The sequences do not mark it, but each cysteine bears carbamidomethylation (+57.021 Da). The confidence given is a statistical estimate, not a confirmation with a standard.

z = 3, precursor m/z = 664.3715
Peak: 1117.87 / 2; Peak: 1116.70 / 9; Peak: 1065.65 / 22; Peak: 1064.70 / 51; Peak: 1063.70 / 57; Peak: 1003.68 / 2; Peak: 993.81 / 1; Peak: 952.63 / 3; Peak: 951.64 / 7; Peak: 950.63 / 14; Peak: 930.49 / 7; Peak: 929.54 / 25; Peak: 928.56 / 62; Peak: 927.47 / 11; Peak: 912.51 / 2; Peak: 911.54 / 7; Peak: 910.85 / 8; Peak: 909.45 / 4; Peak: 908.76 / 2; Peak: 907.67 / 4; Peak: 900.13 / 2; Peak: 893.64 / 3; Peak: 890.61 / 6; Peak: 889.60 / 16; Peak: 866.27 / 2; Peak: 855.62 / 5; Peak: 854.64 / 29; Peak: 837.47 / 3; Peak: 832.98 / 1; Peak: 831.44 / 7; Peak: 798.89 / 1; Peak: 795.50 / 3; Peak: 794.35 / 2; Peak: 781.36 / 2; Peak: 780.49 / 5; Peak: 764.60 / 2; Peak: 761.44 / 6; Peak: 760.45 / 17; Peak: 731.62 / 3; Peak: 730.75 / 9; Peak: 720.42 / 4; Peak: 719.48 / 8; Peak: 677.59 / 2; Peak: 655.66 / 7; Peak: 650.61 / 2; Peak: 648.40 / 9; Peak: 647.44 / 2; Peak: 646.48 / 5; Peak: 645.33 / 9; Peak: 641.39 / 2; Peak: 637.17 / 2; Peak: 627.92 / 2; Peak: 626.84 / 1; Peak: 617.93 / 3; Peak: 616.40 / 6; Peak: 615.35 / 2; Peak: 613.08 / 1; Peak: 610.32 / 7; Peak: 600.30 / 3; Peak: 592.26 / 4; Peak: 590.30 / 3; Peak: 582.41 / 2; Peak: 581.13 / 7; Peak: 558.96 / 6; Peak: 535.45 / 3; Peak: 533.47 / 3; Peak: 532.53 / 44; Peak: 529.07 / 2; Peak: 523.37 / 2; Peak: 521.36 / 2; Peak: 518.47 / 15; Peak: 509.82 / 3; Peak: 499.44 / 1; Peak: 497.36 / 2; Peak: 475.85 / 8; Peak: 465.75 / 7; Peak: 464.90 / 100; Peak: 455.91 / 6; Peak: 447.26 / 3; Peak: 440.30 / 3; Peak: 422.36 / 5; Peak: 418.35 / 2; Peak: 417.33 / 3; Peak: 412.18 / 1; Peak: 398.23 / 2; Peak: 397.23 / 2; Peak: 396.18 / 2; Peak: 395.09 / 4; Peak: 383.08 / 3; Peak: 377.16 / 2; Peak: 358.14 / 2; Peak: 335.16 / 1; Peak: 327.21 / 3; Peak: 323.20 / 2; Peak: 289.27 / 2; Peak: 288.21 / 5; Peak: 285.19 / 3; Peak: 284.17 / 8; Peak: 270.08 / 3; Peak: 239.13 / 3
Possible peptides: {"GILPVHLYGLPAN(+0.98)LDEIR": 0.95}
Mods: deamidation on N13; Formula: C92H147N23O26; Error: +2.0 ppm; Matched intensity: 55%; Backbone bonds with an ion: 11 of 17; Order taken from the database: G1-I2, P4-Y8, I17-R18
Peaks accounted for: 288.21 -> y2 | 417.33 -> y3 | 645.33 -> y5 | 760.45 -> y6 | 831.44 -> y7 | 928.56 -> y8 | 464.90 -> y8^2+ | 854.64 -> y15^2+ | 910.85 -> y16^2+ | 284.17 -> b3 | 893.64 -> b8 | 950.63 -> b9 | 475.85 -> b9^2+ | 1063.70 -> b10 | 532.53 -> b10^2+ | 616.40 -> b12^2+ | 730.75 -> b14^2+ | 761.44 -> y6 isotope | 929.54 -> y8 isotope | 951.64 -> b9 isotope

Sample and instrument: The analysed material came from Cutibacterium granulosum DSM 20700. Protease used: trypsin. The fragmentation method was CID, and the measurements were made on Orbitrap Fusion Lumos. The fragment scans are low resolution (about ±0.5 m/z).